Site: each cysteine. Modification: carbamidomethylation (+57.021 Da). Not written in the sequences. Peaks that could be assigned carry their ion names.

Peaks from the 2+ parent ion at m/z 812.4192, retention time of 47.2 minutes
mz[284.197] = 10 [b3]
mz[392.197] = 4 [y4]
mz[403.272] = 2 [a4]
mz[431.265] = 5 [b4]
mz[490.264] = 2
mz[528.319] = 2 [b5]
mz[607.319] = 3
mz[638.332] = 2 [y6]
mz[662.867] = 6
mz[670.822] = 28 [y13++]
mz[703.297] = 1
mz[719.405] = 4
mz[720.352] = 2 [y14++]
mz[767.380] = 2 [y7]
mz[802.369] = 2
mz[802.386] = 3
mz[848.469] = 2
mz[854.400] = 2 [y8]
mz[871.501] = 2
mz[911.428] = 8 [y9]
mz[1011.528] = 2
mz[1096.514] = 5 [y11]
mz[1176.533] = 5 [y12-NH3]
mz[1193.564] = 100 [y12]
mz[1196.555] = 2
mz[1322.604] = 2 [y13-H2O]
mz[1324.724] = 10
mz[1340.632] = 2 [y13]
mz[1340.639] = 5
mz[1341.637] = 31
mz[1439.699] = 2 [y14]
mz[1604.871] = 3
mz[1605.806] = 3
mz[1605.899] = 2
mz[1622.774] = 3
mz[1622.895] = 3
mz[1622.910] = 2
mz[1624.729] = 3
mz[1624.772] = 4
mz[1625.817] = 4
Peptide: ALVFPGQGSQ[+0.9840]FVGMGK
Reliability: 99%
Alternatives: n/a
PTMs: deamidation on Q10
Formula: C74H114N18O21S
Calculated monoisotopic mass: 1622.8127 Da
Precursor error: +6.9 ppm
Backbone bonds with an ion: 9 of 15
From protein: Malonyl CoA-acyl carrier protein transacylase (fabD, A0A3M7TD08)
Neutral mass: 1622.824 Da

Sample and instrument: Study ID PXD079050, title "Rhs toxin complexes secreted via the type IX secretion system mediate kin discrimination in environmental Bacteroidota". The origin of the sample is Chryseobacterium nematophagum. Recorded for this sample: material: culture supernatant (secreted proteins); time: overnight culture; extract: TCA precipitation. The proteins were cleaved with trypsin. The instrument in this experiment was timsTOF HT.